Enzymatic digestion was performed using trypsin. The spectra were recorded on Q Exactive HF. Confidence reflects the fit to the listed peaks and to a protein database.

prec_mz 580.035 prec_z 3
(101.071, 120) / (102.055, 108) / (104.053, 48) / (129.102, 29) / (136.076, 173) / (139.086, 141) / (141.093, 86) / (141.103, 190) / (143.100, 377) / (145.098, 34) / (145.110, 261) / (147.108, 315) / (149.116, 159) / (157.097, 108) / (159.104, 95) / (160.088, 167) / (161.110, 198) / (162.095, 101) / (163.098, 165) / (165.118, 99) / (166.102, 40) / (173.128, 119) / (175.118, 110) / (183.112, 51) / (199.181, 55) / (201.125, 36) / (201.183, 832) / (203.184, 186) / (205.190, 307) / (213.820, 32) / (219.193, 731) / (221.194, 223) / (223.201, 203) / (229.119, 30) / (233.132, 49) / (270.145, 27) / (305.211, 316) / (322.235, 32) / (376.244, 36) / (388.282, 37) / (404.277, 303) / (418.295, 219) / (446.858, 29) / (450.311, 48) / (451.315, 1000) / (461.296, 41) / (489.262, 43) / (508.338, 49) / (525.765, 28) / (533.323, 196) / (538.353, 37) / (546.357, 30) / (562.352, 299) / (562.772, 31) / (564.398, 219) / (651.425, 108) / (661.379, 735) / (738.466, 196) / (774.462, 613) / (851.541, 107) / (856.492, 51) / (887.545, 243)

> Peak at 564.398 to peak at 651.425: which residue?
Observed difference: 87.027. Matching residue: serine (S). Residue mass: 87.032.

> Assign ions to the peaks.
y1 = 451.32, y2 = 564.40, y3 = 651.43, y4 = 738.47, y5 = 851.54, b1 = 404.28, b2 = 533.32, b3 = 661.38, b4 = 774.46, b5 = 887.55, immonium Q = 101.07, immonium E = 102.06, cleaved tag = 305.21

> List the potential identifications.
(itraq8)-VEQLIISSIK(itraq8)
Reliability: 99%

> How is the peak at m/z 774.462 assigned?
m/z 774.462 is labelled b4, which refers to the first 4 residues (VEQL), charge 1+.

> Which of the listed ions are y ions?
y1, y2, y3, y4 and y5.

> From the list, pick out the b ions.
b1, b2, b3, b4 and b5.

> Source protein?
Inositol-1-monophosphatase (A0A3Q1G5Q5), residues 50 to 59.